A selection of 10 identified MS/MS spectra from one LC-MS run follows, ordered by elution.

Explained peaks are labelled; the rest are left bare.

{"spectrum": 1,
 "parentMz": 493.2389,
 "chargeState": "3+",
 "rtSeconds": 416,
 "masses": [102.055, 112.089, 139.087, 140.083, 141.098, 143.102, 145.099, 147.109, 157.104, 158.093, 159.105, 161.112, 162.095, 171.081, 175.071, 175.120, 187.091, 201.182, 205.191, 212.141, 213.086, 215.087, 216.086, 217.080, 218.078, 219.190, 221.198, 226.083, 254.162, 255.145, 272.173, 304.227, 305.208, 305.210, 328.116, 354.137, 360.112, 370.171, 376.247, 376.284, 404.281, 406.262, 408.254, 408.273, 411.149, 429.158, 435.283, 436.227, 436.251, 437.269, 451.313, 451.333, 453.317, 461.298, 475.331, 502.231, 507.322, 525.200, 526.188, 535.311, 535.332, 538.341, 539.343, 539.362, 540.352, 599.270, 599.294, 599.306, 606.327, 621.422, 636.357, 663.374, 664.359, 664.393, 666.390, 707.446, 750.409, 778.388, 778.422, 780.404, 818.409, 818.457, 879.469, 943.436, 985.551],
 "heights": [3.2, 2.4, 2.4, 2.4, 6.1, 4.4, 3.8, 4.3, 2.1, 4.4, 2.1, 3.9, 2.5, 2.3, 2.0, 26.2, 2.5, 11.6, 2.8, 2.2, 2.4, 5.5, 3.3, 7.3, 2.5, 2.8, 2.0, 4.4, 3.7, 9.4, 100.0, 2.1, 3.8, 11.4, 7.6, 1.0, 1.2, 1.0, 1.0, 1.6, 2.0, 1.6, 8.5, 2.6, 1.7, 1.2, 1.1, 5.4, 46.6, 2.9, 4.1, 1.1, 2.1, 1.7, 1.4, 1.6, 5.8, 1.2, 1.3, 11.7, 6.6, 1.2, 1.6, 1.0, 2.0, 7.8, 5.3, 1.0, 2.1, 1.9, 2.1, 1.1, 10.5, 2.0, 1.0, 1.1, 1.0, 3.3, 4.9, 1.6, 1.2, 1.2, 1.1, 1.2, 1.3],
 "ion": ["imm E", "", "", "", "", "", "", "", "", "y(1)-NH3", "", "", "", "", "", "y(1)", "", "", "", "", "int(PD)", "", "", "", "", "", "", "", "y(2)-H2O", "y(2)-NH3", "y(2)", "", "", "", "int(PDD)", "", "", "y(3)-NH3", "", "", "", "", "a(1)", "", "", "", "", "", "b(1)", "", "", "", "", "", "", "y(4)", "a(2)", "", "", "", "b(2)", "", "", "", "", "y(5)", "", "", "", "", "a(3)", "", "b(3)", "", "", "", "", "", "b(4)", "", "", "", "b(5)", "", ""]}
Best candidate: [iTRAQ8plex]-MVENTPDDPR [confident]
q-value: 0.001

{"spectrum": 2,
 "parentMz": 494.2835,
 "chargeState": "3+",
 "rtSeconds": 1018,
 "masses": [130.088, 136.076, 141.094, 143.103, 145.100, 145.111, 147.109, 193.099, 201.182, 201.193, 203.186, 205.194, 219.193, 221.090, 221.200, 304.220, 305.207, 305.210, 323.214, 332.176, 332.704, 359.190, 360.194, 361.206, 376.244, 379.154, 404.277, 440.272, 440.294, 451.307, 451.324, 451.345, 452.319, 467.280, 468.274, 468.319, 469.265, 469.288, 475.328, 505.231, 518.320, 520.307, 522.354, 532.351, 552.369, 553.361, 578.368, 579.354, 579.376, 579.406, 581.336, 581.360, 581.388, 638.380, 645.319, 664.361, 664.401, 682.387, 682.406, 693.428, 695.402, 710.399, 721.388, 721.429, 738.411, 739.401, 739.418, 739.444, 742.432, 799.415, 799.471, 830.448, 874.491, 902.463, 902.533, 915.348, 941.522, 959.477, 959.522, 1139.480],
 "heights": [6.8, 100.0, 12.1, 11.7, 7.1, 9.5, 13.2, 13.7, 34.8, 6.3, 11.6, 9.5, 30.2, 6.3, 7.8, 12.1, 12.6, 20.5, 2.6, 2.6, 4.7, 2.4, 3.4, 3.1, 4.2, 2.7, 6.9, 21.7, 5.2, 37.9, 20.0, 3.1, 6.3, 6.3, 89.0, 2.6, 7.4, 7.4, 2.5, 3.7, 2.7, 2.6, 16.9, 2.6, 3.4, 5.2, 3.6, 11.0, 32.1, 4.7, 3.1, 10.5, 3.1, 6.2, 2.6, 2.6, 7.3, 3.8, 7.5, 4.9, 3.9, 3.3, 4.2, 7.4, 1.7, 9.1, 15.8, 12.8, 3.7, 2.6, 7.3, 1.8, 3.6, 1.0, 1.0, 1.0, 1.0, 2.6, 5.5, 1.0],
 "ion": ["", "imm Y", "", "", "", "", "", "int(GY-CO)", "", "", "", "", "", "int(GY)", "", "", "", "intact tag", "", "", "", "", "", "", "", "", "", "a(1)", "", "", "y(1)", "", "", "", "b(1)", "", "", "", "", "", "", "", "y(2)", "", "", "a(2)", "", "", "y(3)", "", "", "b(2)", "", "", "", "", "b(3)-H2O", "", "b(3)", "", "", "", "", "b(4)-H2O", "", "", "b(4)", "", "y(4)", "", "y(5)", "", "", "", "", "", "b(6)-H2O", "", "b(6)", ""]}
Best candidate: [iTRAQ8plex]-YLTGYGAK[iTRAQ8plex] [confident]
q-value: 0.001

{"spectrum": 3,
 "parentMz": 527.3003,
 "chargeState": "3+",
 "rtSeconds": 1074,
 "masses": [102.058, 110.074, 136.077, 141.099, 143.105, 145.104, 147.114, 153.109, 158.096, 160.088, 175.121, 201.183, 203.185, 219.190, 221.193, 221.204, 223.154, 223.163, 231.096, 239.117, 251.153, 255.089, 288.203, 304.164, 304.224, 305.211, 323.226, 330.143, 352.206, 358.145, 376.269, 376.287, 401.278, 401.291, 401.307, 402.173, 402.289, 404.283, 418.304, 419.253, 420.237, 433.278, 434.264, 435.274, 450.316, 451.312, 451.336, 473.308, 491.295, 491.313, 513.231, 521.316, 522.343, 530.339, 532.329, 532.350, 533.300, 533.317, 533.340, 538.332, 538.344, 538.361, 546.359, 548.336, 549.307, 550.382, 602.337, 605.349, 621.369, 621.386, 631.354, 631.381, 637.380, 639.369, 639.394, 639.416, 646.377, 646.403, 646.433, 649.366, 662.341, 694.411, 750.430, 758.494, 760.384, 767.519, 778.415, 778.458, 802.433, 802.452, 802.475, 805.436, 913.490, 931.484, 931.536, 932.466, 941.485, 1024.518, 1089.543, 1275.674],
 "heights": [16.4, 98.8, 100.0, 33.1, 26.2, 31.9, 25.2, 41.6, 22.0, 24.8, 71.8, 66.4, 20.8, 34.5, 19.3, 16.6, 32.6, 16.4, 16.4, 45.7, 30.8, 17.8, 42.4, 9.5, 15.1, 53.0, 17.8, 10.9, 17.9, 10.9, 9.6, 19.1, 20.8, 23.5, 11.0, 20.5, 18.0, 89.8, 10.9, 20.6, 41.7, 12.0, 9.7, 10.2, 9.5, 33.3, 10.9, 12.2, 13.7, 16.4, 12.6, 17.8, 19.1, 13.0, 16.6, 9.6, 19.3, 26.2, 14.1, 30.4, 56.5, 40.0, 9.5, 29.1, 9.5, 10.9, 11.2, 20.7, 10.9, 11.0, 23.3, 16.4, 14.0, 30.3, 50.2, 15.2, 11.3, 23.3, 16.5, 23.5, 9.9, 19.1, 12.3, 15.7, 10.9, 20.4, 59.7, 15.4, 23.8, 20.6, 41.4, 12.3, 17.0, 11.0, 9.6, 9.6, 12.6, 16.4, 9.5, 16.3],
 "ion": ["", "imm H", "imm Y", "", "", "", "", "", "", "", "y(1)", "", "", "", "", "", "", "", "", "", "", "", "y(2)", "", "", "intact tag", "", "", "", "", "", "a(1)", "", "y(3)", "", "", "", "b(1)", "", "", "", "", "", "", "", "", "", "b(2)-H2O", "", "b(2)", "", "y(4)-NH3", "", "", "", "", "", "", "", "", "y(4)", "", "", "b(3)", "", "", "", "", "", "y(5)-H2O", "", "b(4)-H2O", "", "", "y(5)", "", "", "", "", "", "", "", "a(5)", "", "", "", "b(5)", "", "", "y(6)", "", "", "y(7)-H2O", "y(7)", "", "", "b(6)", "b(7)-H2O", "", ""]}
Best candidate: [iTRAQ8plex]-VSGTEYTHILR [confident]
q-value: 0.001

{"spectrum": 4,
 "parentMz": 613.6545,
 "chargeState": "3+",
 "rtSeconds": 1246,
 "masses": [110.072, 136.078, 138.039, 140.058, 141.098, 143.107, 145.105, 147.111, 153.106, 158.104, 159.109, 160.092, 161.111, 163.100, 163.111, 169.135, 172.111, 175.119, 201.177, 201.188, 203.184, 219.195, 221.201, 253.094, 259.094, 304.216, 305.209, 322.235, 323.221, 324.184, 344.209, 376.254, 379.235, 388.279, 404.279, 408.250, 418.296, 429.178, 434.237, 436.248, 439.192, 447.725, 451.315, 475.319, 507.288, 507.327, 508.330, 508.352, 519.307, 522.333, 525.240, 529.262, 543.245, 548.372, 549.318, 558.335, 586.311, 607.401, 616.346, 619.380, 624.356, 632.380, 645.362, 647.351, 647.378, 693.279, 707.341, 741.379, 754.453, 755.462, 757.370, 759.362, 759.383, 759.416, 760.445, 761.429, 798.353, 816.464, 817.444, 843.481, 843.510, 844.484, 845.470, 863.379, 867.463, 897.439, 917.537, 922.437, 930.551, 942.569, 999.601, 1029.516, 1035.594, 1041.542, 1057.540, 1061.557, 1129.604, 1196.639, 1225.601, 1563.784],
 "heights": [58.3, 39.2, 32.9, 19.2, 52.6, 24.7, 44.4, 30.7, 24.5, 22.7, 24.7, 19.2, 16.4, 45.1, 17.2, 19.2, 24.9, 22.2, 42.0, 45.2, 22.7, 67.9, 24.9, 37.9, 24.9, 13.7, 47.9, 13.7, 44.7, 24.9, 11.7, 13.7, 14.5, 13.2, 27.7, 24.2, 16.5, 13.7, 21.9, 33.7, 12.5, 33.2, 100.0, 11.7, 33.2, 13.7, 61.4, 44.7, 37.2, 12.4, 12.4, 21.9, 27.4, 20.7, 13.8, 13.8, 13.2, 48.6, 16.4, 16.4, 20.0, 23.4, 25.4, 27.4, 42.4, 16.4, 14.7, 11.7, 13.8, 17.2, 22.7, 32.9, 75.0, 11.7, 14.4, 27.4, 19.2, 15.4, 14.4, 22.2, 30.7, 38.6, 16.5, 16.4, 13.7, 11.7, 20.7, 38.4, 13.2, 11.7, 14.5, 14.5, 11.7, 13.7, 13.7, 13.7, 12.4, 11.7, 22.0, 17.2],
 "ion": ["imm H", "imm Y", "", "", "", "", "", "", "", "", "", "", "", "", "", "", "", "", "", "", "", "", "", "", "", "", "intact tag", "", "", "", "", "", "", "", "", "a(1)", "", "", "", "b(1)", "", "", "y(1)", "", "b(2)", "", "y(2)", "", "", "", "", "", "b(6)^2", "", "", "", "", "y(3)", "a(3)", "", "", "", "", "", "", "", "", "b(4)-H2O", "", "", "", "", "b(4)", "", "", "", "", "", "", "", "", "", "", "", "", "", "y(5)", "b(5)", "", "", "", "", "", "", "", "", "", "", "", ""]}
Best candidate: [iTRAQ8plex]-MAHDYYFVGK[iTRAQ8plex] [confident]
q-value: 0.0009

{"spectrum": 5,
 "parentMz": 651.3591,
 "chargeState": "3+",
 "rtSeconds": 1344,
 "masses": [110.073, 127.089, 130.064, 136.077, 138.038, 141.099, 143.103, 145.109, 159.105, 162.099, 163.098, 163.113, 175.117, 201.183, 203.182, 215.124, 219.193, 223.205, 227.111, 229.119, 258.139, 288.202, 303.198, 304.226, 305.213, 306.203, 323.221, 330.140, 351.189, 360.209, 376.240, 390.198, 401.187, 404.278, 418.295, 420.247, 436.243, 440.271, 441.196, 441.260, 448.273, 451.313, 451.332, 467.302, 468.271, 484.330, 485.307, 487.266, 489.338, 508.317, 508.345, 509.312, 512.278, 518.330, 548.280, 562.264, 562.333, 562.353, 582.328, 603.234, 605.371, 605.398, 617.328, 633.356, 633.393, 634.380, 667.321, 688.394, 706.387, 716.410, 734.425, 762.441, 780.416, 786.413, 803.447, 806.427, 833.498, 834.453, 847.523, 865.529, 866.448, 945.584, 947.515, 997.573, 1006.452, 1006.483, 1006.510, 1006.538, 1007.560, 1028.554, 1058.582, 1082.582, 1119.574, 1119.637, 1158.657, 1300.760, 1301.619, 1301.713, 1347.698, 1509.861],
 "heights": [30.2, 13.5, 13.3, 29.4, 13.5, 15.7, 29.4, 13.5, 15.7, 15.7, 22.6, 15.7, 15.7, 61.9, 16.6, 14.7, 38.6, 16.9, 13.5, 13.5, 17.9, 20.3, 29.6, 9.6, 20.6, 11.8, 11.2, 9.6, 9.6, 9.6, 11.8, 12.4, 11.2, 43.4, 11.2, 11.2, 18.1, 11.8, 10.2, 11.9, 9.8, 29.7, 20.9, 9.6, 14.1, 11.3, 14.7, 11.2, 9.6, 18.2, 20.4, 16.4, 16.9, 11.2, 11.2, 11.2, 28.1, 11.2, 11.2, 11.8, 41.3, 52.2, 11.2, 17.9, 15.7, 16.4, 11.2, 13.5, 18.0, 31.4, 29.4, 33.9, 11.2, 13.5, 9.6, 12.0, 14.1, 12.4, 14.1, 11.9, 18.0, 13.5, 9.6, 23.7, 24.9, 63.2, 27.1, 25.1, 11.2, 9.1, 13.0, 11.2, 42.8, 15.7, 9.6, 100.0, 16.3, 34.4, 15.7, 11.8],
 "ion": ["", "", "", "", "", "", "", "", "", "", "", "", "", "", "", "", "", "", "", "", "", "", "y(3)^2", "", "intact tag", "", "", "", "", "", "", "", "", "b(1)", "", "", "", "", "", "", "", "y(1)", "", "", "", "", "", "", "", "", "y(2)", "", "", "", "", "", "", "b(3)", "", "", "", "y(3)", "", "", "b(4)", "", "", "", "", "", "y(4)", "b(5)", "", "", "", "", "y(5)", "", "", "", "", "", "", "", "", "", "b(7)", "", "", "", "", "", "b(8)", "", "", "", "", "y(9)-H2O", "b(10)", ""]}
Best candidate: [iTRAQ8plex]-VSAAEEDIVEPGK[iTRAQ8plex] [confident]
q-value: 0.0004

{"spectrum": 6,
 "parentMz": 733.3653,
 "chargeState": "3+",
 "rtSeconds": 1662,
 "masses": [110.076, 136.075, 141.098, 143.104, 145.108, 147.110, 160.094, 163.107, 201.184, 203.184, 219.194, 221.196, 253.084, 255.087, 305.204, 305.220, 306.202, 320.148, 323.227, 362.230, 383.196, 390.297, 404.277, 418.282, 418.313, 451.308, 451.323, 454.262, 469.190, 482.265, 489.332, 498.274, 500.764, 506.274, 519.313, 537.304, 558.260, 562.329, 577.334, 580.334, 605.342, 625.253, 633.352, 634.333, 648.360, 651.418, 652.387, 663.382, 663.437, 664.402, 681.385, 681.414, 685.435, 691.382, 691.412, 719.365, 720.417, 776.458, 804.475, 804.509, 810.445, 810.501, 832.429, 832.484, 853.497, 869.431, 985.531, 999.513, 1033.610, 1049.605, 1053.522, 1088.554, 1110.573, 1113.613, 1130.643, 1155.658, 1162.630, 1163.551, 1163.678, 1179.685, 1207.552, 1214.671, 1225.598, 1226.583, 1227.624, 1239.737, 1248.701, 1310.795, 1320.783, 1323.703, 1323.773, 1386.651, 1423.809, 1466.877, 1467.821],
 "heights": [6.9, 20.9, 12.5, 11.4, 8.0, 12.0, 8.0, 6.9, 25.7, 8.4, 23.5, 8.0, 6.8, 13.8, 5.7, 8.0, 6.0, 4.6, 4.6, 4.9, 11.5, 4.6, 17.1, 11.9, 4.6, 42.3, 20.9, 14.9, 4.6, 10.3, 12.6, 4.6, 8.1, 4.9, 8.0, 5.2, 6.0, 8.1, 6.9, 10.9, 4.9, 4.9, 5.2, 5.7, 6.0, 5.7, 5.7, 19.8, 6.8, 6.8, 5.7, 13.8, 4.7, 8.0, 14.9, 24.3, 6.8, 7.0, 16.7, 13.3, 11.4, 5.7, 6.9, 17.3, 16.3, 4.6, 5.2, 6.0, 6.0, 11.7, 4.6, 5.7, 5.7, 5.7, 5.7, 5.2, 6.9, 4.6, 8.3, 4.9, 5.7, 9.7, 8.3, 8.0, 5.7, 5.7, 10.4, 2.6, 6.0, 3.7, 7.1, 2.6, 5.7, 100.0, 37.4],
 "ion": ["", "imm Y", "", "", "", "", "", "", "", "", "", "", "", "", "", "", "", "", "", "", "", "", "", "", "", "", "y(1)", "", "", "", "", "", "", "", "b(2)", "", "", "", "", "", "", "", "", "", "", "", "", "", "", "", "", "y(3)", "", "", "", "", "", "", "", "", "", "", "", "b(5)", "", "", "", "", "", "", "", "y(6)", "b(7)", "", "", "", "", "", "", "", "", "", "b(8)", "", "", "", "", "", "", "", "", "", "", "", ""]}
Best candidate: [iTRAQ8plex]-VDAELYDDYETEK[iTRAQ8plex] [probable]
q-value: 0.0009

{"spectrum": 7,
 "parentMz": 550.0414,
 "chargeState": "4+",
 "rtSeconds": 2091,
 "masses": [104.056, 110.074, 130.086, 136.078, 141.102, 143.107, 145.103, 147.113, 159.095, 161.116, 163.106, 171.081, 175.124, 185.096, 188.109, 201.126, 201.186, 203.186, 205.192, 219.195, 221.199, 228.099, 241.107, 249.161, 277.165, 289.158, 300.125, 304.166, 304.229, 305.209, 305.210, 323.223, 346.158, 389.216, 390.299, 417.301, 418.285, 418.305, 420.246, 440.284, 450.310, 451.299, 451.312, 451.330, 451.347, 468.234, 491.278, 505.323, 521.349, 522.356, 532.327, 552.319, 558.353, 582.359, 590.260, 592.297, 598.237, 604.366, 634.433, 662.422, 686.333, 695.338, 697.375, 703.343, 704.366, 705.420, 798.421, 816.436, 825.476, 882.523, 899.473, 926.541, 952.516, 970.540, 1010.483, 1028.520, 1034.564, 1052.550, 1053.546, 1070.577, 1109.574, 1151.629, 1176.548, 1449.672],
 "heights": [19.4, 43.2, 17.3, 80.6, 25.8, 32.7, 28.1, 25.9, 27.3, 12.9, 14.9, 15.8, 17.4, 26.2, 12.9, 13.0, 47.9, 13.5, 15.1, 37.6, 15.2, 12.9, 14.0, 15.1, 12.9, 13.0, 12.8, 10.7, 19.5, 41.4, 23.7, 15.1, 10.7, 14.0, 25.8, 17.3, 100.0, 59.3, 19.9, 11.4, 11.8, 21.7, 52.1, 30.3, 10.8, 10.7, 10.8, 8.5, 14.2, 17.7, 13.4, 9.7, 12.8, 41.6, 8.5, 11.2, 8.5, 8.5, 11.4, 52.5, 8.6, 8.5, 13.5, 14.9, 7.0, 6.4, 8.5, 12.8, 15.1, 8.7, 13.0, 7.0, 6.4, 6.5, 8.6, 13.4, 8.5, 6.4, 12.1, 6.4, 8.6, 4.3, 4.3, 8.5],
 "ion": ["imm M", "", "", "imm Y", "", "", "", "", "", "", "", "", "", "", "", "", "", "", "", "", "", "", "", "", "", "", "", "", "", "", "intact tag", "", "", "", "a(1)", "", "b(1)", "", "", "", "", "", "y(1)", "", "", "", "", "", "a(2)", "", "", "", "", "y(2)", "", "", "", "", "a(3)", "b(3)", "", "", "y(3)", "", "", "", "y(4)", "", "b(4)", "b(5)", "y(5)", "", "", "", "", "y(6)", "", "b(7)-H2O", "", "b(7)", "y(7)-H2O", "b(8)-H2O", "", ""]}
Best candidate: [iTRAQ8plex]-IMLYGSTVETTDMK[iTRAQ8plex] [confident]
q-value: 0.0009

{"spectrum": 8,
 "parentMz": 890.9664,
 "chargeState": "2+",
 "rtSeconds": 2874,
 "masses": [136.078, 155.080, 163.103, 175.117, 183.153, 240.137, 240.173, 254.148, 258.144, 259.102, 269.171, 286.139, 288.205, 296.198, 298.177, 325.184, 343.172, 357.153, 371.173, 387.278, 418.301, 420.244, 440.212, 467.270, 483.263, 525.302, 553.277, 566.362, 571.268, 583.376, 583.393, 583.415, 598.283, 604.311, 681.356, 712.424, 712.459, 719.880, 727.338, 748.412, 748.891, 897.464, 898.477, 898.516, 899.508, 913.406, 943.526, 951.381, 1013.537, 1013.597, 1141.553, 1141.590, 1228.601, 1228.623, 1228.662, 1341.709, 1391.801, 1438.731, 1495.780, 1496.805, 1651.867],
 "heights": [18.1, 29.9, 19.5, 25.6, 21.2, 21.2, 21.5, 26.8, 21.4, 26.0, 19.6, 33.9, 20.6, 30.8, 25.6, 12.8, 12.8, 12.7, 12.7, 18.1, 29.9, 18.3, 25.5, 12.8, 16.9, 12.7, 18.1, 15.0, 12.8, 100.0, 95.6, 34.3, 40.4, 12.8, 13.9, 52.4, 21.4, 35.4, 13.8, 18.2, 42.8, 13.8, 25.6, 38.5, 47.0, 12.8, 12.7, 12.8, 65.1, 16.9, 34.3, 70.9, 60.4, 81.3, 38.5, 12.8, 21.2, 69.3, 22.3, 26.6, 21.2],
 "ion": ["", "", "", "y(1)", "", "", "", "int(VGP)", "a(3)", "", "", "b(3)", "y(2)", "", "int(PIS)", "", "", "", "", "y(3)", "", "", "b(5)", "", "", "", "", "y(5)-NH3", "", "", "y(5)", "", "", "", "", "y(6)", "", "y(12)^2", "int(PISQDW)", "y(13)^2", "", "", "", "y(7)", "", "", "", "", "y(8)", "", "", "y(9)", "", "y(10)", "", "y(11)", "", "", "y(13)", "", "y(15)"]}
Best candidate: [Acetyl]-SGVGPISQDWEPVVIR [confident]
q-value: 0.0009

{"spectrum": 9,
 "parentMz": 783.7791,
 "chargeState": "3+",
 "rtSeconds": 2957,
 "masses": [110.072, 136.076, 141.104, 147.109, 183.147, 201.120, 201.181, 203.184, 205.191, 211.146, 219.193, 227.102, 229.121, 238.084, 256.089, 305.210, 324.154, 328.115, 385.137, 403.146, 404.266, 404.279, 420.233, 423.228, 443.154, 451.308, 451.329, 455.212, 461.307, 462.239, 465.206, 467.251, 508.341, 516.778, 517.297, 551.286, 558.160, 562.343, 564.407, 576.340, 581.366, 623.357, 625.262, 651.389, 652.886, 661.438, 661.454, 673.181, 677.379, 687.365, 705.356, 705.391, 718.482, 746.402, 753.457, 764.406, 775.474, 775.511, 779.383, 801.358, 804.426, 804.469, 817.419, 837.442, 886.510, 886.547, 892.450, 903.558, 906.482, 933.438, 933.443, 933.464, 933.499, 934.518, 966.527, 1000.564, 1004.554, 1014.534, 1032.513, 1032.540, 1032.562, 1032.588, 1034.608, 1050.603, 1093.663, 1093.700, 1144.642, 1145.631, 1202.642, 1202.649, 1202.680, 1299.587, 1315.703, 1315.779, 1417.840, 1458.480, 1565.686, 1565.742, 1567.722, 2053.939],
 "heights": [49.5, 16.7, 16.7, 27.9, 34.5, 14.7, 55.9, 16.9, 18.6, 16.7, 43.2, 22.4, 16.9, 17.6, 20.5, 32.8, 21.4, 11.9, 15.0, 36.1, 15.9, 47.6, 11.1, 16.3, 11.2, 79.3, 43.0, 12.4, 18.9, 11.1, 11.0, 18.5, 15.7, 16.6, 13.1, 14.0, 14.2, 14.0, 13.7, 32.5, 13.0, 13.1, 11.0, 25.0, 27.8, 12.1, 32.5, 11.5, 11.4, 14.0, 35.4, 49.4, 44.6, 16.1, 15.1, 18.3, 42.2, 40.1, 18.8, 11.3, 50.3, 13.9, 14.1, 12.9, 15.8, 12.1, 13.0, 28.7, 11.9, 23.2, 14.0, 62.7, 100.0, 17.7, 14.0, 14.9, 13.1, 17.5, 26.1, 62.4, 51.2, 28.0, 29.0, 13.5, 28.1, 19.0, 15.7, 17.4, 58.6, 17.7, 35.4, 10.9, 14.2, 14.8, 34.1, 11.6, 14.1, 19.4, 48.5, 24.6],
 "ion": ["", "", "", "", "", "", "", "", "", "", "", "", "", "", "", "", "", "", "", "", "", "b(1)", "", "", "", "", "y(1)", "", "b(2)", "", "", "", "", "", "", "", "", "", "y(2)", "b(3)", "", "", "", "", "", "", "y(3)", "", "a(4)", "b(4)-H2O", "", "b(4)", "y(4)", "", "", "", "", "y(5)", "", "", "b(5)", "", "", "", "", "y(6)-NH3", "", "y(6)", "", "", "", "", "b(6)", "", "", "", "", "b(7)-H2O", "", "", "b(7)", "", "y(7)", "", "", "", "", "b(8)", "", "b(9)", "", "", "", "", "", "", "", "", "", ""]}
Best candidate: [iTRAQ8plex]-VGDEVEVLGLMQGGPLK[iTRAQ8plex] [confident]
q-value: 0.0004

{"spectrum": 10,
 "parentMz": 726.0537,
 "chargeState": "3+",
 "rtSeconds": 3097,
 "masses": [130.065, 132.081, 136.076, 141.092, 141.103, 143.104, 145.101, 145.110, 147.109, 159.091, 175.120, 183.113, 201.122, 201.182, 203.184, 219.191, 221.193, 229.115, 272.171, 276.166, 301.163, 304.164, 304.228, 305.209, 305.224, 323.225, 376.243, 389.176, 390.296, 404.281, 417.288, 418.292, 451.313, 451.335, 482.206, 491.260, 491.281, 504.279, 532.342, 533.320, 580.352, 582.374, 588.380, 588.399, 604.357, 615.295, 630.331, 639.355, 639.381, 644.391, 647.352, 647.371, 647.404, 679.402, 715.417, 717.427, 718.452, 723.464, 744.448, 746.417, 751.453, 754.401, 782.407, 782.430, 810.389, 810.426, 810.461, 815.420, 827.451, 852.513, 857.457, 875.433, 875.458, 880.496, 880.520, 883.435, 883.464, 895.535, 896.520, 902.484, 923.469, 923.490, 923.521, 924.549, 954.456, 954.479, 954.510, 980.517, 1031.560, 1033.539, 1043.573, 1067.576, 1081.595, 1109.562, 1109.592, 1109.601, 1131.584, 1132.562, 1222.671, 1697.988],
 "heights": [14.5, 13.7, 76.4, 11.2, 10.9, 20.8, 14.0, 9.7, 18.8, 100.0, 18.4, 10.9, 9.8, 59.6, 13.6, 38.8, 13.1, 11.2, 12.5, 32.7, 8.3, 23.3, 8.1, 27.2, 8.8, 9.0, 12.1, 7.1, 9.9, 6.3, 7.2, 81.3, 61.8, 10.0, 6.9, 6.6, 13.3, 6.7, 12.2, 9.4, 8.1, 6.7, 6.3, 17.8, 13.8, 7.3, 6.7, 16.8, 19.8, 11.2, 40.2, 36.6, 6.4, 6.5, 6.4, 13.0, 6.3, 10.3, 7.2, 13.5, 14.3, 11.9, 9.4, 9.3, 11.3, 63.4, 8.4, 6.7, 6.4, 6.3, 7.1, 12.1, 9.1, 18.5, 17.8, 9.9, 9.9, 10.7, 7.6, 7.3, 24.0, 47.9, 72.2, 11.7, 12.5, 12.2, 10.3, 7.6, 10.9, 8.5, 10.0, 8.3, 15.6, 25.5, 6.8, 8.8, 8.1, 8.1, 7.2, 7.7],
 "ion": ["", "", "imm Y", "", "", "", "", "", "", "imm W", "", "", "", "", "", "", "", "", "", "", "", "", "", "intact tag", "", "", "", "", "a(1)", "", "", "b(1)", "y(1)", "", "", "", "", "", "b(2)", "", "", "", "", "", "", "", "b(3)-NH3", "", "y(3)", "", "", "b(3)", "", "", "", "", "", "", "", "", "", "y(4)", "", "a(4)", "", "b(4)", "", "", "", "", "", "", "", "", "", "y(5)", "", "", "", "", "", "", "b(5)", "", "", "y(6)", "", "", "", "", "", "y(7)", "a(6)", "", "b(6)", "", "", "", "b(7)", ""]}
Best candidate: [iTRAQ8plex]-LNDYLWIAEDGMK[iTRAQ8plex] [confident]
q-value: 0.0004

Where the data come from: Organism(s): Arachis hypogaea. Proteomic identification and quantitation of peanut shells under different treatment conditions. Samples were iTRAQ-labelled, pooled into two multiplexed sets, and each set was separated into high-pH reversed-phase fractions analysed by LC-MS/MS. Conditions of this sample: run type: fraction series; material: shell; extract: high-pH reversed-phase peptide fraction; itraq channels: mixed treatment conditions. The proteins underwent trypsin digestion. The instrument used was TripleTOF 5600.